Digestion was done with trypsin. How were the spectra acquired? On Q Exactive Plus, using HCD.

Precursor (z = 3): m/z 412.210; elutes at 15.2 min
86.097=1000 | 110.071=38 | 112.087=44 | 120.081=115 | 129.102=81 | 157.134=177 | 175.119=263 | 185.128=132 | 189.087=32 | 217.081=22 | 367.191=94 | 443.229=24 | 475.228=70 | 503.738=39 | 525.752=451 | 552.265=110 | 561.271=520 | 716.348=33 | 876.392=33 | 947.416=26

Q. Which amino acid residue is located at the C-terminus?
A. It is arginine (R).

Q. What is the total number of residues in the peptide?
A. The peptide has 10 residues.

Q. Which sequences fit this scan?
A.
1. IATSETWRDR [99%]

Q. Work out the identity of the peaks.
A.
m/z 175.119: y1
m/z 367.191: y5²⁺
m/z 475.228: y7²⁺
m/z 525.752: y8²⁺
m/z 561.271: y9²⁺
m/z 185.128: b2
m/z 716.348: y5-NH3
m/z 552.265: y9-H2O²⁺
m/z 157.134: a2
m/z 189.087: int TS
m/z 217.081: int SE
m/z 86.097: imm L/I
m/z 112.087: imm R-NH3

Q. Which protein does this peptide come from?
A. Single-stranded DNA-binding protein (ssb, Q9A894), residues 34 to 43.

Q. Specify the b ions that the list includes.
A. b2.

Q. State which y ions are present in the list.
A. y1, y5, y7, y8 and y9.